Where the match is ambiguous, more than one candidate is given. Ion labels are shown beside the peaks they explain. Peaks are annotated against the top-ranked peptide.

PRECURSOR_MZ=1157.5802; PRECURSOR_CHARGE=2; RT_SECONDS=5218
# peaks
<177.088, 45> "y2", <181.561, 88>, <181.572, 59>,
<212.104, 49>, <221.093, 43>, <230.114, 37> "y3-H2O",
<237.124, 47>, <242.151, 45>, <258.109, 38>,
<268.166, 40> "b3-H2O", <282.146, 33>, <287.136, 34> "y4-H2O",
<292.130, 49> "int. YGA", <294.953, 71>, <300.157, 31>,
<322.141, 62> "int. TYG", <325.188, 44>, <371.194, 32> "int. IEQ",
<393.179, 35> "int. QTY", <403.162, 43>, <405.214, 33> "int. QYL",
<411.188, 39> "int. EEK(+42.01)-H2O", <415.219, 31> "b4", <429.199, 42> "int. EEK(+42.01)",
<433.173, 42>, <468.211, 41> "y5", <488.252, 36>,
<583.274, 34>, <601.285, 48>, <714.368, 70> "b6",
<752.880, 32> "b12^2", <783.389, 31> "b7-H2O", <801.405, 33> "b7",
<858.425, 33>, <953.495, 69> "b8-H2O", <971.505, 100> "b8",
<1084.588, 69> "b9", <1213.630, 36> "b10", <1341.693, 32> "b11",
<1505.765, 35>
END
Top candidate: ITAEEK(+42.01)SK(+42.01)IEQYLQTYGASA
Confidence in the match: probable
PTMs: acetylation on K6 and acetylation on K8
Formula: C102H160N24O37
Mass error: +3.6 ppm
Bond coverage: 10 of 19
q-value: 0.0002
Protein: Orotate phosphoribosyltransferase 1 (URA5, P13298)
Protein's organism: Saccharomyces cerevisiae
Precursor neutral mass: 2313.146 Da

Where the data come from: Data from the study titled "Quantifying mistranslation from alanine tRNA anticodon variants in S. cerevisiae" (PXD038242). The sample derives from Saccharomyces cerevisiae. Sample conditions: material: cells; medium: medium lacking leucine and uracil. The protease used was trypsin. Data were collected with HCD fragmentation on Orbitrap Eclipse.